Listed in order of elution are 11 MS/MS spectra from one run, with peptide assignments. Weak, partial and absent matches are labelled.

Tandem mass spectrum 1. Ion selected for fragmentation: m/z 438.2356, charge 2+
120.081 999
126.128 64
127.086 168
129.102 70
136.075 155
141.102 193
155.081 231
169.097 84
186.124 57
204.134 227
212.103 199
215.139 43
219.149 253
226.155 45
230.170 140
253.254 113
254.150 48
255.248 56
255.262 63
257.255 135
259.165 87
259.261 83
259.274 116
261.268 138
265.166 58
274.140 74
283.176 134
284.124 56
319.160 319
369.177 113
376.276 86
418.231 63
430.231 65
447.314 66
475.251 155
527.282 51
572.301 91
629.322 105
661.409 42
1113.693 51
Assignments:
- 204.134: y1
- 319.160: y2
- 418.231: y3
- 475.251: y4
- 572.301: y5
- 629.322: y6
- 186.124: y1-H2O
- 219.149: a2
- 127.086: GP-CO internal
- 155.081: GP internal
- 212.103: GPG internal
- 254.150: PGV internal
- 369.177: PGVD internal
- 120.081: immonium F
Likeliest peptide: VFGPGVDK(cam)
Confidence: possible
Next best: VFGPGVD(cam)K, unlikely
The fragments leave the site open.

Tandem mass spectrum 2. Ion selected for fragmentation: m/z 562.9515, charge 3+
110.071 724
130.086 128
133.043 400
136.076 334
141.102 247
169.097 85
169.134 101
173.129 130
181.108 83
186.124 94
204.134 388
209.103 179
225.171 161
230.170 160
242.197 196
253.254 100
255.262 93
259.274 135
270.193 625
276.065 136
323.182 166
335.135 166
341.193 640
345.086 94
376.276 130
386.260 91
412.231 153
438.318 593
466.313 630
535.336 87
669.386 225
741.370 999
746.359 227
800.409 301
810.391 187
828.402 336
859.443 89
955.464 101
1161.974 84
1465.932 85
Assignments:
- 204.134: y1
- 341.193: y2
- 412.231: y3
- 746.359: y6
- 859.443: y7
- 270.193: b2
- 466.313: b4
- 741.370: b6
- 828.402: b7
- 186.124: y1-H2O
- 323.182: y2-H2O
- 810.391: b7-H2O
- 242.197: a2
- 438.318: a4
- 800.409: a7
- 181.108: AH-CO internal
- 209.103: AH internal
- 276.065: C(cam)D internal
- 335.135: GNY internal
- 110.071: immonium H
- 133.043: immonium C(cam)
- 136.076: immonium Y
Likeliest peptide: RIPVC(cam)DSIGNYAHK(cam)
Confidence: possible
Next best: RIPVC(cam)DSIGNYAH(cam)K, unlikely
The fragments leave the site open.

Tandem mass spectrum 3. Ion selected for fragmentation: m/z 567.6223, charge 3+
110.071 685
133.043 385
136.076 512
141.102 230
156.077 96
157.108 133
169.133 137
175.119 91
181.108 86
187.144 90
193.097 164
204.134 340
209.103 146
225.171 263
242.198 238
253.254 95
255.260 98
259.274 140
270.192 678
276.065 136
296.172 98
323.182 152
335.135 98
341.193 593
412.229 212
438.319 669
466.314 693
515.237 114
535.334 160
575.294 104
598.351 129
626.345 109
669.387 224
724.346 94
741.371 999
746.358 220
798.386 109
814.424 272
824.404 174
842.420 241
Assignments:
- 204.134: y1
- 341.193: y2
- 412.229: y3
- 575.294: y4
- 746.358: y6
- 270.192: b2
- 466.314: b4
- 626.345: b5
- 741.371: b6
- 842.420: b7
- 323.182: y2-H2O
- 175.119: b3-H2O 2+
- 724.346: b6-NH3
- 824.404: b7-H2O
- 242.198: a2
- 438.319: a4
- 598.351: a5
- 814.424: a7
- 181.108: AH-CO internal
- 209.103: AH internal
- 276.065: C(cam)D internal
- 335.135: GNY internal
- 110.071: immonium H
- 133.043: immonium C(cam)
- 136.076: immonium Y
Likeliest peptide: RIPVC(cam)DTLGNYAHK(cam)
Confidence: likely
Next best: RIPVC(cam)DTLGNYAH(cam)K, unlikely
The fragments leave the site open.

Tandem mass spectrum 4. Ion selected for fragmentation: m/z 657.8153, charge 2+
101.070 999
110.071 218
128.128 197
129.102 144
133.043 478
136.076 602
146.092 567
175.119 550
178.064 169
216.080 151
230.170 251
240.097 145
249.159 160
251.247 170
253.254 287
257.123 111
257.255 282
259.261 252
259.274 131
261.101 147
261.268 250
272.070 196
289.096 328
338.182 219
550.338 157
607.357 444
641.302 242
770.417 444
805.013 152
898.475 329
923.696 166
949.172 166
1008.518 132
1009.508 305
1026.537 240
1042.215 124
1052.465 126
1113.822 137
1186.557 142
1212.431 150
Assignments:
- 175.119: y1
- 338.182: y2
- 550.338: y4
- 607.357: y5
- 770.417: y6
- 898.475: y7
- 1026.537: y8
- 1186.557: y9
- 289.096: b2
- 1009.508: y8-NH3
- 101.070: a1
- 261.101: a2
- 257.123: QQ internal
- 133.043: immonium C(cam)
- 136.076: immonium Y
Likeliest peptide: (cam)-AC(cam)QQYGVLYR
Confidence: likely

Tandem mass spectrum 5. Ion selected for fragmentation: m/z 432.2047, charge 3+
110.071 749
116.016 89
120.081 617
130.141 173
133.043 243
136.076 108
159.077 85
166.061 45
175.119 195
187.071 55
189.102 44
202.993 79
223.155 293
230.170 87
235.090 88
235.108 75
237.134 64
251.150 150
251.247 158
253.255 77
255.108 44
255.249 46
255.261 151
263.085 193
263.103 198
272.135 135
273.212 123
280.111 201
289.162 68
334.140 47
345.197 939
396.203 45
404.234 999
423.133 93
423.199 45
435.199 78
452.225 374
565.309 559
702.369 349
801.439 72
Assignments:
- 175.119: y1
- 289.162: y2
- 452.225: y3
- 565.309: y4
- 702.369: y5
- 801.439: y6
- 423.133: b3
- 272.135: y2-NH3
- 435.199: y3-NH3
- 133.043: a1
- 280.111: a2
- 159.077: DA-CO internal
- 187.071: DA internal
- 223.155: HI-CO internal
- 235.108: FD-CO internal
- 237.134: VH internal
- 251.150: HI internal
- 263.103: FD internal
- 334.140: FDA internal
- 423.199: DAVH internal
- 110.071: immonium H
- 120.081: immonium F
- 136.076: immonium Y
Likeliest peptide: C(cam)FDAVHIYNR
Confidence: confident
Mods: carbamidomethylation on C1; Elemental formula: C57H83N17O16S; Explained intensity: 59%; Backbone bonds with an ion: 7 of 9; Peptide ends: one end was not made by the enzyme

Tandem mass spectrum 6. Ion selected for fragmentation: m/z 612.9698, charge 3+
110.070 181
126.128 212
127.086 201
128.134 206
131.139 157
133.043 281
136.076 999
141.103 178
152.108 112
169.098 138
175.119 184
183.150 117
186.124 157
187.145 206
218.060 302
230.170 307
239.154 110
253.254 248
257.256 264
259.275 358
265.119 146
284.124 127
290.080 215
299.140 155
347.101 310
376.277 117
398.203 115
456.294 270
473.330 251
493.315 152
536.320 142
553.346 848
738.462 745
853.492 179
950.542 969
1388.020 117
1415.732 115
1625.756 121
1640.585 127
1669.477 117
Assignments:
- 175.119: y1
- 456.294: y4
- 553.346: y5
- 738.462: y6
- 853.492: y7
- 950.542: y8
- 536.320: y5-NH3
- 187.145: a2
- 218.060: C(cam)G internal
- 347.101: C(cam)GE internal
- 398.203: PDK(cam) internal
- 493.315: K(cam)PPI internal
- 133.043: immonium C(cam)
- 136.076: immonium Y
Likeliest peptide: LTC(cam)GEYYPDK(cam)PPIAR
Confidence: possible

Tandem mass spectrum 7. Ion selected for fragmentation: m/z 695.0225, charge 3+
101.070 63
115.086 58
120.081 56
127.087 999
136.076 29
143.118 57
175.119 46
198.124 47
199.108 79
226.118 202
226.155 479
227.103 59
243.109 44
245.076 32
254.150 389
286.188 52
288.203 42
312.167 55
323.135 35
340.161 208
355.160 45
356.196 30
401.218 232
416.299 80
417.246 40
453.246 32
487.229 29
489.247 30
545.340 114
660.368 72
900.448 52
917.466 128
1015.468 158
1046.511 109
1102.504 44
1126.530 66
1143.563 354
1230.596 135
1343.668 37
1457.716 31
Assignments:
- 416.299: y3
- 545.340: y4
- 660.368: y5
- 917.466: y7
- 1046.511: y8
- 1143.563: y9
- 1230.596: y10
- 1343.668: y11
- 1457.716: y12
- 254.150: b2
- 401.218: b3
- 286.188: y2-NH3
- 900.448: y7-NH3
- 1126.530: y9-NH3
- 127.087: a1
- 226.155: a2
- 198.124: PQ-CO internal
- 199.108: PE-CO internal
- 226.118: PQ internal
- 227.103: PE internal
- 243.109: QN internal
- 245.076: ED internal
- 340.161: PQN internal
- 355.160: PEQ internal
- 453.246: PQNL internal
- 487.229: FPQN internal
- 101.070: immonium Q
- 120.081: immonium F
Likeliest peptide: (cam)-PVFPQNLSPEQEDELRK
Confidence: likely

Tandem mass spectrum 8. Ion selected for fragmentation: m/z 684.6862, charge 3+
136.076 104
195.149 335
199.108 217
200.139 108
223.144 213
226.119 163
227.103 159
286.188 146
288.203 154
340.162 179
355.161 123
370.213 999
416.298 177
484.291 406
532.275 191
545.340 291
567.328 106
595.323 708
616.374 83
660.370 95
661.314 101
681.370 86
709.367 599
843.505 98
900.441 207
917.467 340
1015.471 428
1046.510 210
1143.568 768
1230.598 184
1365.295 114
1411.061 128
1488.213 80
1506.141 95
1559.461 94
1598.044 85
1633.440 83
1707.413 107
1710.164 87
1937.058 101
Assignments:
- 416.298: y3
- 545.340: y4
- 660.370: y5
- 917.467: y7
- 1046.510: y8
- 1143.568: y9
- 1230.598: y10
- 223.144: b2
- 370.213: b3
- 595.323: b5
- 709.367: b6
- 286.188: y2-NH3
- 200.139: y3-NH3 2+
- 900.441: y7-NH3
- 195.149: a2
- 567.328: a5
- 681.370: a6
- 199.108: PE-CO internal
- 226.119: PQ internal
- 227.103: PE internal
- 340.162: PQN internal
- 355.161: PEQ internal
Likeliest peptide: (+26)-PVFPQNLSPEQEDELRK
Confidence: probable
Mods: an acetaldehyde adduct on the N-terminus; Explained intensity: 72%; Backbone bonds with an ion: 11 of 16; Protein's organism: Mytilus galloprovincialis

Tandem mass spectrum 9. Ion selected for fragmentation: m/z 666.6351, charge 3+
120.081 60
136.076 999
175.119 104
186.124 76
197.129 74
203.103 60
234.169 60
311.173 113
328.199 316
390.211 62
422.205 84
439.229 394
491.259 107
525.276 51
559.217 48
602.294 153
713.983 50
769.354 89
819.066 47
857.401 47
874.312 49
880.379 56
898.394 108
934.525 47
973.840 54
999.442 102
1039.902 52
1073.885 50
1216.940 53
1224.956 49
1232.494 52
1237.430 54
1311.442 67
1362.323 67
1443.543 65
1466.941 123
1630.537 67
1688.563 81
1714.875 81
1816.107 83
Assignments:
- 175.119: y1
- 390.211: y3
- 491.259: y4
- 769.354: y6
- 898.394: y7
- 197.129: b2
- 311.173: b3
- 439.229: b4
- 602.294: b5
- 880.379: y7-H2O
- 422.205: b4-NH3
- 203.103: TT internal
- 136.076: immonium Y
Likeliest peptide: (+26)-LGNQYYYATEYDTTNR
Confidence: probable
Mods: an acetaldehyde adduct on the N-terminus; Explained intensity: 55%; Backbone bonds with an ion: 9 of 15

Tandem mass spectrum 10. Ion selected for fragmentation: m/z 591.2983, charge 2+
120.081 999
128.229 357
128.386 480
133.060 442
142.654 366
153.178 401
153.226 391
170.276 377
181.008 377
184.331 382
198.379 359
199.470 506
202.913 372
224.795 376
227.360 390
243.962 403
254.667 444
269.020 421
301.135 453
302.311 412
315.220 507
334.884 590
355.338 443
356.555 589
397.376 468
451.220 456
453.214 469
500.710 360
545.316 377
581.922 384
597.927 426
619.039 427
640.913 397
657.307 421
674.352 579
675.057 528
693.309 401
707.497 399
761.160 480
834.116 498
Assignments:
- 693.309: y6
- 545.316: b5
- 674.352: b6
- 453.214: b8 2+
Likeliest peptide: VLM(ox)KGEAC(cam)TR via the M+1 peak
Confidence: unlikely

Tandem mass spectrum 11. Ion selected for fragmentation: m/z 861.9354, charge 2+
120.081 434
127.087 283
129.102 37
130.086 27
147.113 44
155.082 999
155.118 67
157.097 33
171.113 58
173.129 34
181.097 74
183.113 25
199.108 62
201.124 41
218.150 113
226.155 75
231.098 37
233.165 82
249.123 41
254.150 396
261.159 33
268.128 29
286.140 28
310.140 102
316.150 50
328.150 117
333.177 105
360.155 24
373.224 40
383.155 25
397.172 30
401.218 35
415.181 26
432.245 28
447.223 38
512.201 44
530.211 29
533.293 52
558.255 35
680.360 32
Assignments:
- 147.113: y1
- 218.150: y2
- 333.177: y3
- 432.245: y4
- 533.293: y5
- 680.360: y6
- 155.082: b2
- 254.150: b3
- 401.218: b4
- 129.102: y1-H2O
- 130.086: y1-NH3
- 201.124: y2-NH3
- 316.150: y3-NH3
- 127.087: a2
- 226.155: a3
- 373.224: a4
- 157.097: GV internal
- 171.113: PT-CO internal
- 181.097: PT-H2O internal
- 199.108: PT internal
- 231.098: TE internal
- 233.165: FL-CO internal
- 249.123: FT internal
- 261.159: FL internal
- 268.128: SPT-H2O internal
- 286.140: SPT internal
- 310.140: PTE-H2O internal
- 328.150: PTE internal
- 415.181: SPTE internal
- 120.081: immonium F
Likeliest peptide: (+26)-AGVFLDSPTEFTVDAK
Confidence: probable
Mods: an acetaldehyde adduct on the N-terminus; Explained intensity: 91%; Backbone bonds with an ion: 9 of 15; Protein's organism: Mytilus galloprovincialis

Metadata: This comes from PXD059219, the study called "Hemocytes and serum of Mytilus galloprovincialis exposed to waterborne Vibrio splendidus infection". The origin of the sample is Mytilus galloprovincialis. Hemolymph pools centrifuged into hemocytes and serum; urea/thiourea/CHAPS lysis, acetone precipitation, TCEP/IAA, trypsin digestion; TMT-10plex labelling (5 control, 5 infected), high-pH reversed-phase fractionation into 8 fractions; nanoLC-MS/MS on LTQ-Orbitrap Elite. Sample details: run type: fraction series; material: hemocytes; tmt mix: 5 control and 5 Vibrio splendidus infected pools; fraction: high pH fraction 2. The proteins were cleaved with trypsin. The spectra were recorded on LTQ Orbitrap Elite.